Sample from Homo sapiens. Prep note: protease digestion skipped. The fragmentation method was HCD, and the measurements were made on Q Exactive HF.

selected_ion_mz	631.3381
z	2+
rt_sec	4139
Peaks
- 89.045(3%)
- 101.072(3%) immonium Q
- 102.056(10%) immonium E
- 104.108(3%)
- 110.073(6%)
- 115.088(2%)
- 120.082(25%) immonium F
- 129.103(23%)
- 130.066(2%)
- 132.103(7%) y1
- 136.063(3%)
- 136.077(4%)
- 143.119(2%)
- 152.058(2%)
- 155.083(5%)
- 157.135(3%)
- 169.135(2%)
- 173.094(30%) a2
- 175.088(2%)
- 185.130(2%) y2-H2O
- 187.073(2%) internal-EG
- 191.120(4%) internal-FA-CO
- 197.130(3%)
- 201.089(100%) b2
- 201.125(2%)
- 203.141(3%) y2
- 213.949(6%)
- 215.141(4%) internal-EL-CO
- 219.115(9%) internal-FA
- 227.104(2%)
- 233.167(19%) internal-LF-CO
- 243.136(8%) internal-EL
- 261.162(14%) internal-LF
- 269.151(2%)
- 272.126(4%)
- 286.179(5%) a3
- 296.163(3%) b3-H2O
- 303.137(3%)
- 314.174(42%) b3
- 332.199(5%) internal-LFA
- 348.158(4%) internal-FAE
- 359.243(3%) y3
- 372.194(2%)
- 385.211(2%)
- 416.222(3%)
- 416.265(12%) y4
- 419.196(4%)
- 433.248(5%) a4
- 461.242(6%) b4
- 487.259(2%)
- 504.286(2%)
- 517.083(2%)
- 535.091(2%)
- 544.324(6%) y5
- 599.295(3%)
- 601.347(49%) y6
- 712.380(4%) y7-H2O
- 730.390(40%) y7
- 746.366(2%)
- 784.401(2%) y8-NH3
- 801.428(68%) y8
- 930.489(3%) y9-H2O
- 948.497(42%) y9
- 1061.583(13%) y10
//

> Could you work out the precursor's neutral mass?
The calculation (m/z − 1.00728) × 2 returns 1260.662 Da.

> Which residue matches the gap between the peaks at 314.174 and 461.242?
That is a gap of 147.068, so it matches phenylalanine (F) (residue mass 147.068).

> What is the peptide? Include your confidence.
AELFAEGQGRAL
Confidence in the match: 99%
Runners-up: none

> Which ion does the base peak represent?
m/z 201.089, ion b2, the first 2 residues (AE), charge 1+.

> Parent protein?
Piezo-type mechanosensitive ion channel component 1 (PIEZO1, Q92508), residues 1662 to 1673.

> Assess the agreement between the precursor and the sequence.
The expected m/z is 631.3304, making the error +12.2 ppm.